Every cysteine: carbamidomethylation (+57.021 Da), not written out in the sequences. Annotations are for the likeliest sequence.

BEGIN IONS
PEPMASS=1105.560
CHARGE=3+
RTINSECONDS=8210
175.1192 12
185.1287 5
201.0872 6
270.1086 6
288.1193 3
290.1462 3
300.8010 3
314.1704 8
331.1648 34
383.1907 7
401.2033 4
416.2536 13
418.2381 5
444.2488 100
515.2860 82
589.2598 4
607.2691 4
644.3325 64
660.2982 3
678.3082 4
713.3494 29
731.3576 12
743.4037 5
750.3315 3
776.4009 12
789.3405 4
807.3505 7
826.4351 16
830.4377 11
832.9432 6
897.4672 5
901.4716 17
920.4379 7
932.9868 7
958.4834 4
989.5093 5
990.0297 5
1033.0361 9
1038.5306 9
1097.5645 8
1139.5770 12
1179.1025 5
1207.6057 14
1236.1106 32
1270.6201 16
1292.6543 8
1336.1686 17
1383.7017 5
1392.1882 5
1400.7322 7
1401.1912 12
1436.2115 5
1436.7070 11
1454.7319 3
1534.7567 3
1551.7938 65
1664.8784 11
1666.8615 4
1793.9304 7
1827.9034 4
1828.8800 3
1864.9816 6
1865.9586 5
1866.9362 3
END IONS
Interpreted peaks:
* 776.4009 = b13^2
* 832.9432 = b14^2
* 897.4672 = b15^2
* 1534.7567 = b13-NH3
* 1551.7938 = b13
* 1664.8784 = b14
* 1793.9304 = b15
Plausible peptides: {"(ac)-MLGAWKTPFQHLVIEMSAM(ox)QEAPEAIISK": "40%", "(ac)-MLGAWKTPFQHLVIEM(ox)SAMQEAPEAIISK": "20%"}
Localization is not certain.
Precursor neutral mass: 3313.658 Da

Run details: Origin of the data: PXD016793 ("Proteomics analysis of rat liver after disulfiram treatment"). This sample is of Rattus norvegicus origin. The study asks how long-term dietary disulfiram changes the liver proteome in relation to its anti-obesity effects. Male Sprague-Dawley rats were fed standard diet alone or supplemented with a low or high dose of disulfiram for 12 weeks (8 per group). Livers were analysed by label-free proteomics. Experimental condition: strain: Sprague-Dawley; material: liver; treatment: disulfiram; dose: 100 mg/kg body weight; medium: standard diet; time: 12 weeks. Enzymatic digestion was performed using trypsin. Data were collected with HCD fragmentation on Q Exactive.